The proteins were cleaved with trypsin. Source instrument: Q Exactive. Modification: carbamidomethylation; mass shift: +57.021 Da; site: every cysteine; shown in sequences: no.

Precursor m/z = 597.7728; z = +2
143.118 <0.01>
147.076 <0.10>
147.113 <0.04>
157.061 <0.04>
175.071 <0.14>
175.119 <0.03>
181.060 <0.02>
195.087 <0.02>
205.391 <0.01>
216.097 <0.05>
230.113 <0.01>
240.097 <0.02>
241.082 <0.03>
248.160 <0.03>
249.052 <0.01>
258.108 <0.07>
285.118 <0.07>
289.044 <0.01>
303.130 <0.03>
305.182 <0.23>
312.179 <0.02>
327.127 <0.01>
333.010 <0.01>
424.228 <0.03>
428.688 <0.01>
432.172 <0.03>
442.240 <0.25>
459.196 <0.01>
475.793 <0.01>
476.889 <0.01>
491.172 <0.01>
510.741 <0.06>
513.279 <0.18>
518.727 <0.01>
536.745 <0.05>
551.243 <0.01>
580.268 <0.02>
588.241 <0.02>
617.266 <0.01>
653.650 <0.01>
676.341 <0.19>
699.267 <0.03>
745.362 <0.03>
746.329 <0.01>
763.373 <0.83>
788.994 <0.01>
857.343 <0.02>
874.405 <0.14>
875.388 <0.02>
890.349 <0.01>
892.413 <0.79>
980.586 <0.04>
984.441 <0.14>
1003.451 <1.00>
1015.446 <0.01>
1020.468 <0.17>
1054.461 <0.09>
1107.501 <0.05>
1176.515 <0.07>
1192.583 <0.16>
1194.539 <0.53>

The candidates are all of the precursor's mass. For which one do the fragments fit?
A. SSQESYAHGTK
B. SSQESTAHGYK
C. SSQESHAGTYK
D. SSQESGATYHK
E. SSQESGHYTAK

Result: A, SSQESYAHGTK. Counting the matched b and y ions gives 14 for A, 10 for B, 10 for C, 10 for D and 10 for E.

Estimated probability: 0.99
Peaks accounted for: 147.08 is a2; 147.11 is y1; 157.06 is b2-H2O; 175.07 is b2; 195.09 is internal HG; 216.10 is internal SQ; 230.11 is internal QE-CO; 240.10 is internal QE-H2O; 248.16 is y2; 258.11 is internal QE; 285.12 is b3-H2O; 303.13 is b3; 305.18 is y3; 424.23 is y4-H2O; 432.17 is b4; 442.24 is y4; 459.20 is internal SYAH; 510.74 is y9(2+); 513.28 is y5; 676.34 is y6; 745.36 is y7-H2O; 763.37 is y7; 874.41 is y8-H2O; 875.39 is y8-NH3; 892.41 is y8; 1003.45 is y9-NH3; 1020.47 is y9; 1107.50 is y10; 1194.54 is p